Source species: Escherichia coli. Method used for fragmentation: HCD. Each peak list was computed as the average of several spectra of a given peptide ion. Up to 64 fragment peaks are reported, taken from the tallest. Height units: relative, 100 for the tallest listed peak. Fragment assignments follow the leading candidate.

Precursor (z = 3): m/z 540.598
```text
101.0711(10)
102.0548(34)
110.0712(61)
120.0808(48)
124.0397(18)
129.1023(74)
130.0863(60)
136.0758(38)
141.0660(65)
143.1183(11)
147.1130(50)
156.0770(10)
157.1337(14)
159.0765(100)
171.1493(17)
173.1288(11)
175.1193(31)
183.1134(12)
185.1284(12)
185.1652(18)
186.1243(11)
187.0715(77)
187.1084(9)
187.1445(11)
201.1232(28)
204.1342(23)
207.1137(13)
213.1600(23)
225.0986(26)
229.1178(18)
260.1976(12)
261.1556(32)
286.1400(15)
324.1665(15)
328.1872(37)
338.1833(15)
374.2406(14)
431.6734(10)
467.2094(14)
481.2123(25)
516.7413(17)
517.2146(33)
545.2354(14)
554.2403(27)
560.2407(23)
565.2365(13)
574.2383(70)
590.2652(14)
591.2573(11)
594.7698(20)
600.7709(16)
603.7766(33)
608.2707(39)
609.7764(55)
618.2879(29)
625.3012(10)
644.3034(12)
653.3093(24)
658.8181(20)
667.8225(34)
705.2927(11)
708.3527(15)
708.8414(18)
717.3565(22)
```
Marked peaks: 102.0548 -> immonium E | 110.0712 -> immonium H | 129.1023 -> y1-H2O | 130.0863 -> y1-NH3 | 147.1130 -> y1 | 157.1337 -> internal IA-CO | 159.0765 -> a2 | 185.1284 -> internal IA | 185.1652 -> internal VL-CO | 186.1243 -> y2-H2O | 187.0715 -> b2 | 187.1084 -> y2-NH3 | 201.1232 -> internal EV-CO | 204.1342 -> y2 | 213.1600 -> internal VL | 225.0986 -> internal SH | 229.1178 -> internal EV | 261.1556 -> y3 | 286.1400 -> b3 | 324.1665 -> internal VSH | 328.1872 -> internal EVV | 338.1833 -> internal SHI | 374.2406 -> y4 | 517.2146 -> b10(2+) | 565.2365 -> b11-H2O(2+) | 574.2383 -> b11(2+) | 609.7764 -> y12-NH3(2+) | 618.2879 -> y12(2+) | 658.8181 -> y13-H2O(2+) | 667.8225 -> y13(2+) | 708.3527 -> y14-H2O(2+) | 708.8414 -> b14(2+) | 717.3565 -> y14(2+)
Proposed sequence: GEVVSHIASDNVLGGK and a potassium ion in place of a proton (+37.956 Da), position not fixed by the fragments (confident, 99%)
Source protein: Ribose import binding protein RbsB (rbsB, P02925)